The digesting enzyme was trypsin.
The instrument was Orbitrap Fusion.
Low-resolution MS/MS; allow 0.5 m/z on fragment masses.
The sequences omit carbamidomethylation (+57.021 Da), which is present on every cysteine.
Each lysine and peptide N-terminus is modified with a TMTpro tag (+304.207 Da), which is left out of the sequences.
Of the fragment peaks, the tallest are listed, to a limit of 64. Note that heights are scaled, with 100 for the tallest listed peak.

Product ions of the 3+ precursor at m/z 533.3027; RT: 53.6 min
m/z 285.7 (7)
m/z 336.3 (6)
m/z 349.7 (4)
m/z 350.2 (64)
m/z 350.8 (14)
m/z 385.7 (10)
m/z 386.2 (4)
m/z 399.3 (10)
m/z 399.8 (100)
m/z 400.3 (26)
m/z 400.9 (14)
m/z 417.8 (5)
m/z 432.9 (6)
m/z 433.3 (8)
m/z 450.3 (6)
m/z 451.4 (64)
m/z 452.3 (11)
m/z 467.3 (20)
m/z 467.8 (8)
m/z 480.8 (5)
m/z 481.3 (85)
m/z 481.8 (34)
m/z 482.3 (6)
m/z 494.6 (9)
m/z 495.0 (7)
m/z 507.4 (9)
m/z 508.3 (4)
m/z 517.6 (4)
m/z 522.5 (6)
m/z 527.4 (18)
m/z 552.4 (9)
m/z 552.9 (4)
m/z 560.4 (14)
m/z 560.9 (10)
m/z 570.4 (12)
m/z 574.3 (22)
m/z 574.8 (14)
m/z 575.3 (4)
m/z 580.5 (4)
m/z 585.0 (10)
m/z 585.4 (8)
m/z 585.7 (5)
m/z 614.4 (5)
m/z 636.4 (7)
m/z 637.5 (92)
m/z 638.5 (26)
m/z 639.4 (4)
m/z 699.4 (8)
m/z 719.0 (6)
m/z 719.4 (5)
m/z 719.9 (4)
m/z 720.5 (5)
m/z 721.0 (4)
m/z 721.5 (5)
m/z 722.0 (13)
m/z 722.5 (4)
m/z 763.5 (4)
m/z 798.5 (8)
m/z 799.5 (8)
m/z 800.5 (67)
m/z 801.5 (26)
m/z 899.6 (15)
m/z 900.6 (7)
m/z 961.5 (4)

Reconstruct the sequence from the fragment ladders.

In neutral form, the 3+ precursor at m/z 533.3027 has a mass of 1596.886 Da.

Stepping through the y ions from the C-terminus, beginning from water plus a proton (19.018):
y1 451.4: +432.4 = K(+304.21)
y2 637.5: +186.1 = W
y3 800.5: +163.0 = Y
y4 899.6: +99.1 = V
MH+ exceeds the last y ion by 698.3, corresponding to a gap, not read here

b series read N-terminus first; origin at a proton (1.007):
b1 433.3: +432.3 = Q with the terminal +304.21
b2 570.4: +137.1 = H
b3 699.4: +129.0 = E
b4 798.5: +99.1 = V
b5 961.5: +163.0 = Y
What remains between the final b ion and the whole peptide (MH+, less water)? 618.4 = a gap that fits K(+304.21) + W (order open)

Matched to QHEVYWK, 1596.891 Da calc.

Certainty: confident
Peaks accounted for: 399.8: b4++; 637.5: y2; 481.3: b5++; 800.5: y3; 451.4: y1; 350.2: b3++; 801.5: y3 isotope; 638.5: y2 isotope; 574.3: b6++ or y6-H2O++; 527.4: parent-H2O+++; 899.6: y4; 570.4: b2; 452.3: y1 isotope; 552.4: b2-H2O; 433.3: b1; 699.4: b3; 798.5: b4; 900.6: y4 isotope; 285.7: b2++; 450.3: y4++; 961.5: b5